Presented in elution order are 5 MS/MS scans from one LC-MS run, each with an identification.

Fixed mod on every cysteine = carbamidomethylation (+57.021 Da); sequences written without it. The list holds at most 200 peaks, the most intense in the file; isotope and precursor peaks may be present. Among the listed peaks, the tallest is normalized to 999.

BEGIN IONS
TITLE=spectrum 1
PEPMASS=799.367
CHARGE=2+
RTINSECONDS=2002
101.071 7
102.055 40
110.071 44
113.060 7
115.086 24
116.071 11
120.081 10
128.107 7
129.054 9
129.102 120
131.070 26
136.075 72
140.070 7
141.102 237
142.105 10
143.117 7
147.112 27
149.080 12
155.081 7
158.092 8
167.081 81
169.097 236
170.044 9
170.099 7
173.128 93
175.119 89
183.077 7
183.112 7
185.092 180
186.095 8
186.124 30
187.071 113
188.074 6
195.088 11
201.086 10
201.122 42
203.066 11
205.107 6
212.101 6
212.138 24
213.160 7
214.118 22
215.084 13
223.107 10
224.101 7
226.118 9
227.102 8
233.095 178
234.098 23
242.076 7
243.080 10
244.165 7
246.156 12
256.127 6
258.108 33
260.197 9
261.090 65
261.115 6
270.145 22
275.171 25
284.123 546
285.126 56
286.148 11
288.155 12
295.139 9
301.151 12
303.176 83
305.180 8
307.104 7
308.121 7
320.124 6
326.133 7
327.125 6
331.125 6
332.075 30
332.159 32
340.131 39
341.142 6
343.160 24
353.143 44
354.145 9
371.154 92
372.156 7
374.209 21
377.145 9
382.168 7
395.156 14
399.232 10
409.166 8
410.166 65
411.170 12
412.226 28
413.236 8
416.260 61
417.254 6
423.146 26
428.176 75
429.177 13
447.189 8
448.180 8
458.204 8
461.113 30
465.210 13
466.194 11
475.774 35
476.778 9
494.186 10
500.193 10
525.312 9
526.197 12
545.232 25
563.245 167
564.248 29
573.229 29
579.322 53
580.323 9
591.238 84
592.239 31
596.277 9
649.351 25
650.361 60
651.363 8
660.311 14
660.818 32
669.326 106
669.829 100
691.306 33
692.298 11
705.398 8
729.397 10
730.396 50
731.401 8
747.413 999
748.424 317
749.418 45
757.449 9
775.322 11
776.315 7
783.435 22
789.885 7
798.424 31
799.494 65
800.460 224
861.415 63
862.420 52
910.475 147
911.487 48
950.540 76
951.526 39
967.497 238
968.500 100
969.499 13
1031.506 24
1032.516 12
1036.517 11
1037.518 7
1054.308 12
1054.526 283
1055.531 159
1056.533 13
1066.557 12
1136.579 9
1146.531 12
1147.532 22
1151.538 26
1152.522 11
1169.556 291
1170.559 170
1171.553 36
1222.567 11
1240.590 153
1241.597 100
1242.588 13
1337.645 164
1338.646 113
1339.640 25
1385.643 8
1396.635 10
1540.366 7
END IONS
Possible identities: {"EMPADSGYPAYLGAR": "99%"}
Calculated mass: 1596.7242 Da
From protein: V-type proton ATPase catalytic subunit A (ATP6V1A, P38606)
Protein's organism: Homo sapiens
Observed mass: 1596.719 Da
Marked peaks:
y1: 175.119
y2: 246.156
y3: 303.176
y4: 416.260
y5: 579.322
y6: 650.361
y7: 747.413
y7^2: 374.209
y8: 910.475
y9: 967.497
y10: 1054.526
y11: 1169.556
y12: 1240.590
y13: 1337.645
y13^2: 669.326
b2: 261.090
y1-NH3: 158.092
y3-NH3: 286.148
y4-NH3: 399.232
y10-H2O: 1036.517
y11-H2O: 1151.538
y11-NH3: 1152.522
y13-NH3^2: 660.818
b2-H2O: 243.080
b3-H2O: 340.131
b5-H2O: 526.197
a1: 102.055
a2: 233.095
int. PA-CO: 141.102
int. PA: 169.097
int. AD: 187.071
int. DS: 203.066
int. PAD: 284.123
int. SGY: 308.121
int. ADSG: 331.125
int. YPA: 332.159
int. PADS: 371.154
int. PADSG: 428.176
int. PADSGY: 591.238
imm Y: 136.075
int. PA-CO 13C: 142.105
int. PA 13C: 170.099
int. AD 13C: 188.074
a2 13C: 234.098
int. PAD 13C: 285.126
int. PADS 13C: 372.156
int. PADSG 13C: 429.177
y5 13C: 580.323
int. PADSGY 13C: 592.239
y6 13C: 651.363
y13^2 13C: 669.829
y9 13C: 968.500
y9 13C2: 969.499
y10-H2O 13C: 1037.518
y10 13C: 1055.531
y10 13C2: 1056.533
y11 13C: 1170.559
y11 13C2: 1171.553
y12 13C: 1241.597
y13 13C: 1338.646
y13 13C2: 1339.640

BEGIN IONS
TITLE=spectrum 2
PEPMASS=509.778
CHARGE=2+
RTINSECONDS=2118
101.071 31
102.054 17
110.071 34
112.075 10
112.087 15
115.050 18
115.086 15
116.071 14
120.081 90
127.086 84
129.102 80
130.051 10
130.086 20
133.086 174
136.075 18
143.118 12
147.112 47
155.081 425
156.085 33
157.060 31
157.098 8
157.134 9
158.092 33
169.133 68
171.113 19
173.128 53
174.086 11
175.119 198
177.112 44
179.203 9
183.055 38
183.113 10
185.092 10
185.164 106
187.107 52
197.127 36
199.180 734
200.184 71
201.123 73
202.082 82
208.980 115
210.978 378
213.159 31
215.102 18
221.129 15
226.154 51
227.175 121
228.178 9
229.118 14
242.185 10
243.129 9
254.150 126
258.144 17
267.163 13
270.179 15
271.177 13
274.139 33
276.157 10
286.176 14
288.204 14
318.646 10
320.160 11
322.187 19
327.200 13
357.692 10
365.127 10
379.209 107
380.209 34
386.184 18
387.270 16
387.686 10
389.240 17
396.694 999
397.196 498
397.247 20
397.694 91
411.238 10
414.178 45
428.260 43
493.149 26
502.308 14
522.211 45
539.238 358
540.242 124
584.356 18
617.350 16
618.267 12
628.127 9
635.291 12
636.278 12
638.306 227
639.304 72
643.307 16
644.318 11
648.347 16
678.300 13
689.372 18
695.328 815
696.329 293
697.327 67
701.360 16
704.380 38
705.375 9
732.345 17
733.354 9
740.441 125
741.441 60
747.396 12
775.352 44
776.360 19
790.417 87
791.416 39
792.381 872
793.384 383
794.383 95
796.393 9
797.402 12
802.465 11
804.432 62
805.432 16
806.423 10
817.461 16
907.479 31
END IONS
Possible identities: {"LIPGVCGFR": "99%"}
Calculated mass: 1017.5430 Da
From protein: Kynureninase (KYNU, Q16719)
Protein's organism: Homo sapiens
Observed mass: 1017.541 Da
Marked peaks:
y1: 175.119
y2: 322.187
y3: 379.209
y4: 539.238
y5: 638.306
y6: 695.328
y7: 792.381
y7^2: 396.694
b2: 227.175
y1-NH3: 158.092
y4-NH3: 522.211
y6-NH3: 678.300
y7-NH3: 775.352
a2: 199.180
int. PG-CO: 127.086
int. GV-CO: 129.102
int. PG: 155.081
int. GV: 157.098
int. PGV: 254.150
int. CGF: 365.127
int. PGVC: 414.178
int. PGVCGF: 618.267
imm R-NH3: 112.087
imm F: 120.081
int. PG 13C: 156.085
a2 13C: 200.184
b2 13C: 228.178
y3 13C: 380.209
y7^2 13C: 397.196
y7^2 13C2: 397.694
y4 13C: 540.242
y5 13C: 639.304
y6 13C: 696.329
y6 13C2: 697.327
y7-NH3 13C: 776.360
y7 13C: 793.384
y7 13C2: 794.383

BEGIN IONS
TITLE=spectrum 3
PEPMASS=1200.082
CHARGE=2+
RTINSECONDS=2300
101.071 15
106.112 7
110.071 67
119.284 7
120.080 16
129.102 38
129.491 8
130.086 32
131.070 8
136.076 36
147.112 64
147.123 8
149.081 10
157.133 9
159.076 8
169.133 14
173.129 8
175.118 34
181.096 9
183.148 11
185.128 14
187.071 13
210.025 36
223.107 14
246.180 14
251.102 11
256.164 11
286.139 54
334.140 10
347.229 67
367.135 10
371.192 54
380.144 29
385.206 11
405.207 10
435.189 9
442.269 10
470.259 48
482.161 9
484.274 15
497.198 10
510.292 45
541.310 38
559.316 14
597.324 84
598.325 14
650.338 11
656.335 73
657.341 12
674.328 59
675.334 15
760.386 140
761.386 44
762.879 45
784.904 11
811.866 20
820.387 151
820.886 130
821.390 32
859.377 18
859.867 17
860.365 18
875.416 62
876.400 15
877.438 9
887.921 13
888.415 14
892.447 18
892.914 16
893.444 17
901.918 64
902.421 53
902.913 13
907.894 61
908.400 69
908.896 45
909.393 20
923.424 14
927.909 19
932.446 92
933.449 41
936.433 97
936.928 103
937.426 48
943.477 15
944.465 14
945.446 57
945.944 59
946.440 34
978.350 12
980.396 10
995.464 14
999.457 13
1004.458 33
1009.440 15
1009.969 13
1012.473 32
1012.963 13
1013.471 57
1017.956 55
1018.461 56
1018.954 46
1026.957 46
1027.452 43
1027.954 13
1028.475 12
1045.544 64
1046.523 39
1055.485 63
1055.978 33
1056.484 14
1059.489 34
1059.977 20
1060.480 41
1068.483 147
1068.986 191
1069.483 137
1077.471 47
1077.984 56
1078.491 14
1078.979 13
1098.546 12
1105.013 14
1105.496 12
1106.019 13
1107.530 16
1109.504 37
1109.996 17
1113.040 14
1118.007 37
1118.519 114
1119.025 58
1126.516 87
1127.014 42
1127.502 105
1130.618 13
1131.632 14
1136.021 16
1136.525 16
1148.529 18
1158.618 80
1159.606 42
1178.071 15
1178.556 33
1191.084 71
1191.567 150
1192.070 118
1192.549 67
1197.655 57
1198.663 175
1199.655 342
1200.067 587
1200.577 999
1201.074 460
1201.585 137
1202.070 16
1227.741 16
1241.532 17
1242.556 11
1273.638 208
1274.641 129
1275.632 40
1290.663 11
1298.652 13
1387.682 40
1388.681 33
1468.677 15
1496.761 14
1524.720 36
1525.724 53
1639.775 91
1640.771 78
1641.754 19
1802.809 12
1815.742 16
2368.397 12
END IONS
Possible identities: {"GEVVRDFEIIDNHDYSYTVK": "99%"}
Calculated mass: 2398.1441 Da
From protein: Filamin-C (FLNC, Q14315)
Protein's organism: Homo sapiens
Observed mass: 2398.149 Da
Marked peaks:
y1: 147.112
y2: 246.180
y3: 347.229
y4: 510.292
y5: 597.324
y6: 760.386
y7: 875.416
y8: 1012.473
y9: 1126.516
y10: 1241.532
b2: 187.071
b3: 286.139
b4: 385.206
b5: 541.310
b6: 656.335
b8: 932.446
b10: 1158.618
b11: 1273.638
b12: 1387.682
b13^2: 762.879
b14: 1639.775
b14^2: 820.387
b15: 1802.809
b15^2: 901.918
b16^2: 945.446
b17^2: 1026.957
y1-H2O: 129.102
y1-NH3: 130.086
y16-NH3^2: 999.457
y18-NH3^2: 1098.546
b14-NH3^2: 811.866
b15-H2O^2: 892.914
b16-H2O^2: 936.433
b17-H2O^2: 1017.956
b18-H2O^2: 1068.483
b19-H2O^2: 1118.007
b19-NH3^2: 1118.519
a2: 159.076
a10: 1130.618
precursor-H2O^2: 1191.084
precursor-NH3^2: 1191.567
int. YS-CO: 223.107
int. YS: 251.102
int. DNH: 367.135
int. DNHD: 482.161
imm H: 110.071
imm F: 120.080
imm Y: 136.076
y5 13C: 598.325
b6 13C: 657.341
y6 13C: 761.386
b14^2 13C: 820.886
b14^2 13C2: 821.390
b15^2 13C: 902.421
b8 13C: 933.449
b16-H2O^2 13C: 936.928
b16-H2O^2 13C2: 937.426
b16^2 13C: 945.944
b16^2 13C2: 946.440
b17-H2O^2 13C: 1018.461
b17-H2O^2 13C2: 1018.954
b17^2 13C: 1027.452
b17^2 13C2: 1027.954
b18-H2O^2 13C: 1068.986
b18-H2O^2 13C2: 1069.483
b19-NH3^2 13C: 1119.025
precursor-NH3^2 13C: 1192.070
b11 13C: 1274.641
b12 13C: 1388.681
b14 13C: 1640.771

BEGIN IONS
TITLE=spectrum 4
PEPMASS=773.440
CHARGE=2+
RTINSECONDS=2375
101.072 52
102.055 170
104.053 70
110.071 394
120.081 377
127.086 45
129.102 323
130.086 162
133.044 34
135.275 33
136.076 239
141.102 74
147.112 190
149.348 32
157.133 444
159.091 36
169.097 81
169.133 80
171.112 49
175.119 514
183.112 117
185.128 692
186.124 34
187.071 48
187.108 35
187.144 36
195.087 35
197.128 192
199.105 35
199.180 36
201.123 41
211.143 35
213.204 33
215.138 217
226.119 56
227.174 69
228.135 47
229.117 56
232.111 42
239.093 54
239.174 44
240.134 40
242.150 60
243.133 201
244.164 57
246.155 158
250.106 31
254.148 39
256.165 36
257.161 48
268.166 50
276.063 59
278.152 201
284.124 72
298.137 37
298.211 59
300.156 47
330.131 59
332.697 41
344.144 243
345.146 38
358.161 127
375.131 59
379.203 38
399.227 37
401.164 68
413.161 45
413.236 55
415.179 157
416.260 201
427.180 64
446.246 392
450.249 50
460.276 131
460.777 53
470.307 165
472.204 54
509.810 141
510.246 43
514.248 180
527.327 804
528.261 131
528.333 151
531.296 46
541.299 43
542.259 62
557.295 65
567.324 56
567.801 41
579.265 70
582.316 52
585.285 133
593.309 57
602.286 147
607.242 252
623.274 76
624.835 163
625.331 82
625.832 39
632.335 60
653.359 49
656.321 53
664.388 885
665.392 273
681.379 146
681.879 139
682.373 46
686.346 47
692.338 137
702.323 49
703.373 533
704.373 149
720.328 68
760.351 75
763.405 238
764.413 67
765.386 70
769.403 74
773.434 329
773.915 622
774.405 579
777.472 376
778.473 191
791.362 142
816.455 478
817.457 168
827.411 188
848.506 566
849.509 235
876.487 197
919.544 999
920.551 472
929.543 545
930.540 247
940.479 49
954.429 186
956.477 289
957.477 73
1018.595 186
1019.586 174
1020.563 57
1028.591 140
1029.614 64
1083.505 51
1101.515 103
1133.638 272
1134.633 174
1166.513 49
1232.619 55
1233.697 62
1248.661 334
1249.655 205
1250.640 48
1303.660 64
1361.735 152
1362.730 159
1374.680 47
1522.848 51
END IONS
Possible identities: {"LALDDVAALHGPVVR": "99%"}
Calculated mass: 1544.8675 Da
From protein: L-amino-acid oxidase (IL4I1, Q96RQ9)
Protein's organism: Homo sapiens
Observed mass: 1544.865 Da
Marked peaks:
y1: 175.119
y4: 470.307
y5: 527.327
y6: 664.388
y7: 777.472
y8: 848.506
y9: 919.544
y9^2: 460.276
y10^2: 509.810
y11: 1133.638
y11^2: 567.324
y12: 1248.661
y12^2: 624.835
y13: 1361.735
y13^2: 681.379
b2: 185.128
b3: 298.211
b4: 413.236
b5: 528.261
b8: 769.403
y2-NH3: 257.161
b5-H2O: 510.246
a2: 157.133
precursor^2: 773.434
int. PV-CO: 169.133
int. VA: 171.112
int. HG: 195.087
int. PV: 197.128
int. LD-CO: 201.123
int. LD: 229.117
int. VAA: 242.150
int. GPV: 254.148
int. AAL: 256.165
int. ALD: 300.156
int. DDV: 330.131
int. LDD: 344.144
int. DDVA: 401.164
int. ALDD: 415.179
imm H: 110.071
int. LDD 13C: 345.146
y9^2 13C: 460.777
y5 13C: 528.333
y12^2 13C: 625.331
y12^2 13C2: 625.832
y6 13C: 665.392
y13^2 13C: 681.879
y7 13C: 778.473
y8 13C: 849.509
y9 13C: 920.551
y11 13C: 1134.633
y12 13C: 1249.655
y13 13C: 1362.730

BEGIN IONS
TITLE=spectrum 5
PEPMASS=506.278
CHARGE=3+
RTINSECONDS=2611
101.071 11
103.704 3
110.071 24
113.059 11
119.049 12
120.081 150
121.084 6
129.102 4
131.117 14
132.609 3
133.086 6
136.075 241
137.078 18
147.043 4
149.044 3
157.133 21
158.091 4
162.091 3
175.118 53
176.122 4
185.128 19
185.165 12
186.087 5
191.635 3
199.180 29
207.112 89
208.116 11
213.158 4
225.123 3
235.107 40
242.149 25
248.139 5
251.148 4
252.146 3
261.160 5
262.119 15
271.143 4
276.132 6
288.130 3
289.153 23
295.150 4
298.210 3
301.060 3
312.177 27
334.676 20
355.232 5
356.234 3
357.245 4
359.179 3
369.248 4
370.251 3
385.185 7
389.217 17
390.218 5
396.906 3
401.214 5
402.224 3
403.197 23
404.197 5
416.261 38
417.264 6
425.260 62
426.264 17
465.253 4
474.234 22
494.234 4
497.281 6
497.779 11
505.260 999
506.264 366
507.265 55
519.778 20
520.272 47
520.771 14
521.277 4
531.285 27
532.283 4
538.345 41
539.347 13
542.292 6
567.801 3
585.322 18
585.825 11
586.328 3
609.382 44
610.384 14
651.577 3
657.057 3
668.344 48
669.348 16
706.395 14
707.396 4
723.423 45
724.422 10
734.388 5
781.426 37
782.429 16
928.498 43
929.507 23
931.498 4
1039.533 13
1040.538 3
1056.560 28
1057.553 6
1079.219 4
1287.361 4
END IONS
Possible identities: {"YAIIQFLHDQLR": "99%"}
Calculated mass: 1515.8198 Da
From protein: Small glutamine-rich tetratricopeptide repeat-containing protein alpha (SGTA, O43765)
Protein's organism: Homo sapiens
Observed mass: 1515.812 Da
Marked peaks:
y1: 175.118
y3: 416.261
y4: 531.285
y5: 668.344
y5^2: 334.676
y6: 781.426
y7: 928.498
y8: 1056.560
y9^2: 585.322
b2: 235.107
y1-NH3: 158.091
y8-NH3: 1039.533
y8-H2O^2: 519.778
y8-NH3^2: 520.272
a2: 207.112
int. AI-CO: 157.133
int. AI: 185.128
int. IQ: 242.149
int. QF-CO: 248.139
int. LH: 251.148
int. FL: 261.160
int. QF: 276.132
int. AII: 298.210
int. IIQ: 355.232
int. IQF: 389.217
int. LHDQ: 494.234
imm Q: 101.071
imm H: 110.071
imm F: 120.081
imm Y: 136.075
imm F 13C: 121.084
imm Y 13C: 137.078
y1 13C: 176.122
a2 13C: 208.116
int. IQF 13C: 390.218
y3 13C: 417.264
y8-NH3^2 13C: 520.771
y8-NH3^2 13C2: 521.277
y4 13C: 532.283
y9^2 13C: 585.825
y9^2 13C2: 586.328
y5 13C: 669.348
y6 13C: 782.429
y7 13C: 929.507
y8-NH3 13C: 1040.538

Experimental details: The material is from Homo sapiens. Chromosome-centric human proteome profiling (chromosomes 1, 8 and 20) of two hepatocellular carcinoma cell lines, MHCC97H and HCCLM3. Each cell line lysate was digested, fractionated into 24 reversed-phase fractions and analysed in two technical replicates. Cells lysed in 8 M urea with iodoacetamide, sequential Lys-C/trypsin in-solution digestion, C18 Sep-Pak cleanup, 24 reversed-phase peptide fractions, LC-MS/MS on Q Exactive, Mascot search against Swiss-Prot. Recorded for this sample: run type: fraction series; strain: HCCLM3; material: cells; health: hepatocellular carcinoma; method: Q Exactive, data-dependent LC-MS/MS. Precursor fragmentation: HCD.